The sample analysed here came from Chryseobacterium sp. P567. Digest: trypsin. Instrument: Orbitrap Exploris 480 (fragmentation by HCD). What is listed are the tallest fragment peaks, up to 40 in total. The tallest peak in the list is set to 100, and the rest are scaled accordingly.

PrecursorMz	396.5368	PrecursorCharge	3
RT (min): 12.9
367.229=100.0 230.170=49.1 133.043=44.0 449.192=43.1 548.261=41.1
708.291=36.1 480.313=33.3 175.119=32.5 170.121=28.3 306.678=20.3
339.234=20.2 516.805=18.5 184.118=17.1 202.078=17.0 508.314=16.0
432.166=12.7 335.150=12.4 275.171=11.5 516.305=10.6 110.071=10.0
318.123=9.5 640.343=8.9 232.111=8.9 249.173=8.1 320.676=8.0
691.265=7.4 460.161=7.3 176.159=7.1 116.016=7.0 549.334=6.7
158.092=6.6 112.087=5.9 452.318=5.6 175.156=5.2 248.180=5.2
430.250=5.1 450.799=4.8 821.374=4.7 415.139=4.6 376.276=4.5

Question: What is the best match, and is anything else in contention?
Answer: [+229.1629]-HLC[+57.0215]VNC[+57.0215]R (prob. 99%)

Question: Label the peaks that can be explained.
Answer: 110.071 = H immonium | 112.087 = R-NH3 immonium | 133.043 = C(cam) immonium | 158.092 = y1-NH3 | 175.119 = y1 | 184.118 = b1(2+) | 230.170 = intact tag | 318.123 = y2-NH3 | 320.676 = b3(2+) | 335.150 = y2 | 339.234 = a1 | 367.229 = b1 | 432.166 = y3-NH3 | 449.192 = y3 | 452.318 = a2 | 480.313 = b2 | 548.261 = y4 | 640.343 = b3 | 691.265 = y5-NH3 | 708.291 = y5 | 821.374 = y6

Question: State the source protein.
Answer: GTP cyclohydrolase 1 (folE, A0A0N0IVD2, Chryseobacterium indologenes), residues 176 to 182; it is shared, with other genes numbering 1.